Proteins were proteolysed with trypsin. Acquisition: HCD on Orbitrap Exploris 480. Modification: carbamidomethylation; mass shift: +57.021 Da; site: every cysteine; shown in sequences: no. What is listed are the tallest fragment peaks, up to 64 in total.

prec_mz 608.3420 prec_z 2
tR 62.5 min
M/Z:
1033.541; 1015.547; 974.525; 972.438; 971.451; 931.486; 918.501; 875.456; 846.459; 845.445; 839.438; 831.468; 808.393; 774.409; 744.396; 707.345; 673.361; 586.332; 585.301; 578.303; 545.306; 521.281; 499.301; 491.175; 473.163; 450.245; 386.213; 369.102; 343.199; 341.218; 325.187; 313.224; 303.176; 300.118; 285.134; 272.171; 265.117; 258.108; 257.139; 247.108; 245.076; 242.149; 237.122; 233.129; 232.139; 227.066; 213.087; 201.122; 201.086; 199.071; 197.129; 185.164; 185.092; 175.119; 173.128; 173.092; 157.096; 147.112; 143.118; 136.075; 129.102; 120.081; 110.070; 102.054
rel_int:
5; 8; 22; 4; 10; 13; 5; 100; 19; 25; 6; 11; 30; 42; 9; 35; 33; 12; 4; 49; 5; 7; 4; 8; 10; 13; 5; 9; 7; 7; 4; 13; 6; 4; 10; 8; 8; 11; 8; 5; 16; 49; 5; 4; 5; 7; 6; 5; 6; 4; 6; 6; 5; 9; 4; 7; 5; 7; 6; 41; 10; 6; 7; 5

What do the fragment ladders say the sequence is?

With a charge of 2+, the precursor at m/z 608.3420 amounts to 1214.669 Da as a neutral molecule.

y series, read from the C-terminus, beginning at water plus a proton (19.018):
y1 175.119: +156.101 = R
y2 272.171: +97.052 = P
y3 386.213: +114.042 = N
y4 499.301: +113.088 = L/I
y5 586.332: +87.031 = S
y6 673.361: +87.029 = S
y7 774.409: +101.048 = T
y8 875.456: +101.047 = T
y9 974.525: +99.069 = V
From the last y ion to the whole peptide (MH+): 241.15 = maybe L/I + Q; order not shown

b series (read from the N-terminus; start 1.007, a proton):
b? 242.149: +241.142 = maybe L/I + Q; order not shown
b? 341.218: +99.069 = V

From these steps alone: [241.142]VTTSSLNPR. L = Leu or Ile.

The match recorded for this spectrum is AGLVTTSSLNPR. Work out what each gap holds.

241.142 = AGL (calculated 241.143)
Peptide mass: 1214.662 Da (calculated).

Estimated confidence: 0.90
Identified fragments:
y1: 175.119
b3: 242.149
y2: 272.171
a4: 313.224
internal LNP: 325.187
b4: 341.218
y3: 386.213
y4: 499.301
y5: 586.332
y6: 673.361
y7: 774.409
y8: 875.456
y9: 974.525
Another precursor seems to contribute: EDYTEGAFAGR/2 at m/z 608.27, with y2 232.139, b2 245.076, y3 303.176, y4 450.245, y5 521.281, y6 578.303, y7 707.345, y8 808.393, y9 971.451